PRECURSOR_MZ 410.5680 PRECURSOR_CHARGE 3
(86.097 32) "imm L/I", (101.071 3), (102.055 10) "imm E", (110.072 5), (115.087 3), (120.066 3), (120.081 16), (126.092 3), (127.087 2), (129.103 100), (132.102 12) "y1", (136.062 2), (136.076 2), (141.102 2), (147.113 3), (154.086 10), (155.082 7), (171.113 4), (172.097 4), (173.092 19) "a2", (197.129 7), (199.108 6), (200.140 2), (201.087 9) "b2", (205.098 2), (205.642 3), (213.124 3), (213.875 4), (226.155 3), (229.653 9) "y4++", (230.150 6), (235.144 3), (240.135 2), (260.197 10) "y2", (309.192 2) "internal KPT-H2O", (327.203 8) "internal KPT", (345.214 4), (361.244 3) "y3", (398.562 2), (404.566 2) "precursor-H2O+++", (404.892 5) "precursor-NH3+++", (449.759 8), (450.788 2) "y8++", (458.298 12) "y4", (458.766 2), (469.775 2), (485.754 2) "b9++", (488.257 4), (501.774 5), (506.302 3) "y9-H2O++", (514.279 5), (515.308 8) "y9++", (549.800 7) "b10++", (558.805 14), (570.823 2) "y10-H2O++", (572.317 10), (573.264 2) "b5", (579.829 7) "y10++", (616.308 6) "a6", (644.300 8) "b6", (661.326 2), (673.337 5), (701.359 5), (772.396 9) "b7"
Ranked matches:
1) AEERSAKPTKL	secure
Calculated monoisotopic mass: 1228.6776 Da
Share of listed intensity explained: 40%
Bond coverage: 9 of 10
From protein: E3 ubiquitin-protein ligase TRIP12 (TRIP12, Q14669)
Protein positions: 168-178
Protein's organism: Homo sapiens
Order not fixed by the main ion series: R4-S5

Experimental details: Taxonomy: Homo sapiens. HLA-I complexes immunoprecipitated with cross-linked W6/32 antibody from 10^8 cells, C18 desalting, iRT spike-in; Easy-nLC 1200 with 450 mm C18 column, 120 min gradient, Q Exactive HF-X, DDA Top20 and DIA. Recorded for this sample: strain: HAP1; material: cultured cells; extract: HLA class I immunopeptides (W6/32 immunoprecipitation). The analysis was done without digesting the sample with a protease. Fragmentation used: HCD.